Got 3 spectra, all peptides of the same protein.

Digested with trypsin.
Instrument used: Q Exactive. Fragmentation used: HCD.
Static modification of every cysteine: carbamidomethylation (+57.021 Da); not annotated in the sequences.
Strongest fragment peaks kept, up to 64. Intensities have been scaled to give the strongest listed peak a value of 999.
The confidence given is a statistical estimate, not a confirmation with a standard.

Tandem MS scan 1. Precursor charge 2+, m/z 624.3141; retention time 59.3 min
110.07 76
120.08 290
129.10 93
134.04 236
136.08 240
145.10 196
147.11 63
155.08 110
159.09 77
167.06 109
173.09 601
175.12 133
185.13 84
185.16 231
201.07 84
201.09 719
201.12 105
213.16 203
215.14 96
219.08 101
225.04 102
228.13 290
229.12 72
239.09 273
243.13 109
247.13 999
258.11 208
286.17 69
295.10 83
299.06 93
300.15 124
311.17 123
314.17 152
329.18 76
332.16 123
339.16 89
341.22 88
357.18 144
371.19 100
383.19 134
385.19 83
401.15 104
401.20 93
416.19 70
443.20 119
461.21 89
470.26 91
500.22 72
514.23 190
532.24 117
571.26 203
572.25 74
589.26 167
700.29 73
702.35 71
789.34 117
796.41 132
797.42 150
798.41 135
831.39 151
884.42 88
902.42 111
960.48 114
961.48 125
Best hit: AEISMLEGAVLD
Confidence: high
Marked peaks:
134.04: y1
173.09: a2
201.09: b2
228.13: GAV internal
229.12: y2-H2O
247.13: y2
258.11: EGA internal
286.17: a3
300.15: LEG internal
314.17: b3
332.16: ISM internal
341.22: GAVL internal
357.18: EGAV internal
371.19: LEGA internal
383.19: b4-H2O
401.20: b4
461.21: EISM internal
514.23: b5-H2O
532.24: b5
831.39: b8
884.42: b9-H2O
902.42: b9

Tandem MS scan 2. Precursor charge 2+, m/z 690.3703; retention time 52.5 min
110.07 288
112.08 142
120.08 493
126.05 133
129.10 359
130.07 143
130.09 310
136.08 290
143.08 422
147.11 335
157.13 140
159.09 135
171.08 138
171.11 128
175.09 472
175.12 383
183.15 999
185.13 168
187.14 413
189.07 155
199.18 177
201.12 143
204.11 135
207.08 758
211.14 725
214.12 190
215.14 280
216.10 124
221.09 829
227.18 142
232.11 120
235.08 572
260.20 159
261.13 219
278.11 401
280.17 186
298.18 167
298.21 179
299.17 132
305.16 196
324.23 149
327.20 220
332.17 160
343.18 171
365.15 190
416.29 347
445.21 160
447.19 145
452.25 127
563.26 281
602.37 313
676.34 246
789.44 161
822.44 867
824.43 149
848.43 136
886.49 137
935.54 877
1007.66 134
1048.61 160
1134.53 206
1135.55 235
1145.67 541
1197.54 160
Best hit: M[+15.9949]SPILGYWK[+27.9949]IK
Confidence: fairly high
Marked peaks:
129.10: y1-H2O
130.09: y1-NH3
136.08: imm. Y
147.11: y1
159.09: imm. W
171.08: b2-CH4SO
207.08: a2
235.08: b2
260.20: y2
280.17: SPI-H2O internal
298.18: SPI internal
324.23: PIL internal
416.29: y3
445.21: b4
563.26: GYWK[+27.9949] internal
602.37: y4
822.44: y6
935.54: y7
1048.61: y8
1145.67: y9

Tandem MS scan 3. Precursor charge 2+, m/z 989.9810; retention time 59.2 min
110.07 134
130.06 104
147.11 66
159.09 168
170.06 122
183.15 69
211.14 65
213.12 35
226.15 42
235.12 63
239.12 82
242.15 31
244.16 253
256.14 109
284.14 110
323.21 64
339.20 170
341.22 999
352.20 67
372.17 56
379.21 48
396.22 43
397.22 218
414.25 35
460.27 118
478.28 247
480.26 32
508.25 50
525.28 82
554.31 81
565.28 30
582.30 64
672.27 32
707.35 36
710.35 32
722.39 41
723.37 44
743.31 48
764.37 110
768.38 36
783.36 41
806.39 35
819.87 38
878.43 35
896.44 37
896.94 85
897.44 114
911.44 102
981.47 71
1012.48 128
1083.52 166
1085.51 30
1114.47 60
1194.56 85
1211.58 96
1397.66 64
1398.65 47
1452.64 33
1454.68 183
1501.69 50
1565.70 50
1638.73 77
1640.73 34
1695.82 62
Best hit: WPLQGWQATFGGGDHPPK
Confidence: high
Marked peaks:
110.07: imm. H
147.11: y1
159.09: imm. W
183.15: PL-CO internal
211.14: PL internal
226.15: y2-H2O
235.12: HP internal
242.15: LQ internal
244.16: y2
256.14: a2
284.14: b2
323.21: y3-H2O
339.20: PLQ internal
341.22: y3
372.17: QGW internal
379.21: b3-H2O
396.22: PLQG internal
397.22: b3
460.27: y4-H2O
478.28: y4
508.25: b4-NH3
525.28: b4
554.31: a5
565.28: b5-NH3
582.30: b5
707.35: y7
764.37: y8
768.38: b6
783.36: y15-NH3^2
819.87: b15^2
878.43: b7-H2O
896.44: b7
896.94: y17^2
897.44: y17^2 M+1
911.44: y9
981.47: prec-NH3^2
1012.48: y10
1083.52: y11
1211.58: y12
1397.66: y13
1454.68: y14
1501.69: b14
1565.70: y15-NH3
1638.73: b15
1695.82: y16

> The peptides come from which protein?
Glutathione S-transferase class-mu 26 kDa isozyme (P08515, Schistosoma japonicum).

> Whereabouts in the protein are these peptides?
MSPILGYWKIK (1-11), AEISMLEGAVLD (90-101), WPLQGWQATFGGGDHPPK (201-218).

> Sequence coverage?
The sequence coverage is 41 of 218 residues, equal to 19%.